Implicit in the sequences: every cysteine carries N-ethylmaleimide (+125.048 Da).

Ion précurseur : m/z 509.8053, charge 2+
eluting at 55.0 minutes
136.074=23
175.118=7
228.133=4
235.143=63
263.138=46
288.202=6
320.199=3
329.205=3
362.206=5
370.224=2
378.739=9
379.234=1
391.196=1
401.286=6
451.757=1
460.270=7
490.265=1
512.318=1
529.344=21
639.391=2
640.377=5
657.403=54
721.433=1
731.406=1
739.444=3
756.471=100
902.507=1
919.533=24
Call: VYVQQLLR
ID confidence: near certain
Precursor mass error: -1.0 ppm
Bond coverage: 7 of 7
Neutral mass: 1017.596 Da
What each peak is: 175.118 y1, 288.202 y2, 401.286 y3, 529.344 y4, 657.403 y5, 329.205 y5^2, 756.471 y6, 378.739 y6^2, 919.533 y7, 460.270 y7^2, 263.138 b2, 362.206 b3, 490.265 b4, 731.406 b6, 512.318 y4-NH3, 640.377 y5-NH3, 739.444 y6-NH3, 370.224 y6-NH3^2, 902.507 y7-NH3, 451.757 y7-NH3^2, 235.143 a2, 228.133 VQ internal, 391.196 YVQ internal, 136.074 immonium Y

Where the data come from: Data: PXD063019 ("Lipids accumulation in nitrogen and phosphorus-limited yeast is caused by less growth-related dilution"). The study covers Yarrowia lipolytica and Rhodotorula toruloides. Conditions of this sample: strain: IFO0880; material: cells; method: label-free data-dependent acquisition, Orbitrap Fusion Lumos. The peptides come from proteins digested with trypsin. Fragmented using HCD.